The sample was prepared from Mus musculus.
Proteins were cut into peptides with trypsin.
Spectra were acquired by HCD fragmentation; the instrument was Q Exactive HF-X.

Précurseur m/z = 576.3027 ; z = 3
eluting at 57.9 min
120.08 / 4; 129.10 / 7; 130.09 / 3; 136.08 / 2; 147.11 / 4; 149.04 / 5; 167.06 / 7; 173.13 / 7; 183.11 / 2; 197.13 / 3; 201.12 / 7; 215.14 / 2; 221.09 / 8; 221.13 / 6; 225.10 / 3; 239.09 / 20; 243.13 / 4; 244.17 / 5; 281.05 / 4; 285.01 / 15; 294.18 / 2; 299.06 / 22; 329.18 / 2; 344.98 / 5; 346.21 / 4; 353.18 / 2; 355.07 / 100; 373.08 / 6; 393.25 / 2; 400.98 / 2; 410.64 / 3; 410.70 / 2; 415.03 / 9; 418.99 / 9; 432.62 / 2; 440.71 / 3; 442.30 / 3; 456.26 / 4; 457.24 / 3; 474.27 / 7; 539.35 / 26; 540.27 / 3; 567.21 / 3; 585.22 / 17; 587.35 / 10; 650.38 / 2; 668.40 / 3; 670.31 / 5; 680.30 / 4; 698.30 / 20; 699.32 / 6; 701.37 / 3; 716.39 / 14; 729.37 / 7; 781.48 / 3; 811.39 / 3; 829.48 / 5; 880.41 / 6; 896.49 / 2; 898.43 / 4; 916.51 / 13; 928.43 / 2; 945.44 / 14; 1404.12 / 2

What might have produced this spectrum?
- HSSTGDLLSIELQQAK (0.99)

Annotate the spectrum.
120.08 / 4 [?]; 129.10 / 7 [y1-H2O]; 130.09 / 3 [y1-NH3]; 136.08 / 2 [?]; 147.11 / 4 [y1]; 149.04 / 5 [?]; 167.06 / 7 [?]; 173.13 / 7 [?]; 183.11 / 2 [?]; 197.13 / 3 [?]; 201.12 / 7 [y2-NH3]; 215.14 / 2 [?]; 221.09 / 8 [?]; 221.13 / 6 [?]; 225.10 / 3 [b2]; 239.09 / 20 [?]; 243.13 / 4 [?]; 244.17 / 5 [?]; 281.05 / 4 [?]; 285.01 / 15 [?]; 294.18 / 2 [y5(2+)]; 299.06 / 22 [?]; 329.18 / 2 [y3-NH3]; 344.98 / 5 [?]; 346.21 / 4 [y3]; 353.18 / 2 [?]; 355.07 / 100 [?]; 373.08 / 6 [?]; 393.25 / 2 [?]; 400.98 / 2 [?]; 410.64 / 3 [?]; 410.70 / 2 [?]; 415.03 / 9 [?]; 418.99 / 9 [?]; 432.62 / 2 [?]; 440.71 / 3 [b9-H2O(2+)]; 442.30 / 3 [?]; 456.26 / 4 [?]; 457.24 / 3 [y4-NH3]; 474.27 / 7 [y4]; 539.35 / 26 [?]; 540.27 / 3 [?]; 567.21 / 3 [b6-H2O]; 585.22 / 17 [b6]; 587.35 / 10 [y5]; 650.38 / 2 [?]; 668.40 / 3 [?]; 670.31 / 5 [a7]; 680.30 / 4 [b7-H2O]; 698.30 / 20 [b7]; 699.32 / 6 [?]; 701.37 / 3 [?]; 716.39 / 14 [y6]; 729.37 / 7 [?]; 781.48 / 3 [?]; 811.39 / 3 [b8]; 829.48 / 5 [y7]; 880.41 / 6 [b9-H2O]; 896.49 / 2 [?]; 898.43 / 4 [b9]; 916.51 / 13 [y8]; 928.43 / 2 [?]; 945.44 / 14 [?]; 1404.12 / 2 [?]